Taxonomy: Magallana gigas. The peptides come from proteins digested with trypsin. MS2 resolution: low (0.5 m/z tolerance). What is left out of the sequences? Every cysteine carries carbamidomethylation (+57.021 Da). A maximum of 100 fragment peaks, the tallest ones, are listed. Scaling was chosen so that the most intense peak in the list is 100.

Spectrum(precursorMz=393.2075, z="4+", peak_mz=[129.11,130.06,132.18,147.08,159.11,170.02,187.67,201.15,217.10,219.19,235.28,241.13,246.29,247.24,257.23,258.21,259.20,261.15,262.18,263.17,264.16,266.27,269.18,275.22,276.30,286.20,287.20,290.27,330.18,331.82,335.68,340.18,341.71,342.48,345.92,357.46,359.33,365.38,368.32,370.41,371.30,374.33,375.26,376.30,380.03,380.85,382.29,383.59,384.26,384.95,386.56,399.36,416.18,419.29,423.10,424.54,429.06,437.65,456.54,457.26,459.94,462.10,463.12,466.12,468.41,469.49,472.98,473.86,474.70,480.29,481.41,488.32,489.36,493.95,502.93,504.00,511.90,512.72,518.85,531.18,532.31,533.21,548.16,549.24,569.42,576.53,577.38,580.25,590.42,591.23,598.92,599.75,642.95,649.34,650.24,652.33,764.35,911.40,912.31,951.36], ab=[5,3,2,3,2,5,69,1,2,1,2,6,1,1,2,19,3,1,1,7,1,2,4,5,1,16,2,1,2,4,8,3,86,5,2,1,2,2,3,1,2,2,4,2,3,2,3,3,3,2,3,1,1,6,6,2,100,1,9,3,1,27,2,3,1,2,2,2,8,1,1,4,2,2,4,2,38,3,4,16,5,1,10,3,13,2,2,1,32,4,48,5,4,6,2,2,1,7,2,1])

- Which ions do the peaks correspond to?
  147.08: y1+ +K, 275.22: y2+ +K, 187.67: y3++ +V, 511.90: y9++, 341.71: y9+++, 569.42: y10++ +D, 642.95: y11++ +F, 429.06: y11+++, 462.10: y12+++ +V, 286.20: b2+ +WV, 548.16: b4+ +FD, 911.40: b7+ +PEH, 456.54: b7++, 598.92: b10++ +GID, 531.18: b4-NH3+, 258.21: a2+ or y2-NH3+, 532.31: b4-NH3+ isotope, 549.24: b4+ isotope, 912.31: b7+ isotope

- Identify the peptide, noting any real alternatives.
  1. WVFDPEHGIDVKK (secure, 99%)

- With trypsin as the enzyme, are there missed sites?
  Missed cleavages: 1; C-terminal to K12.

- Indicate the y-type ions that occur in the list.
  y1, y2, y3, y9, y10, y11 and y12.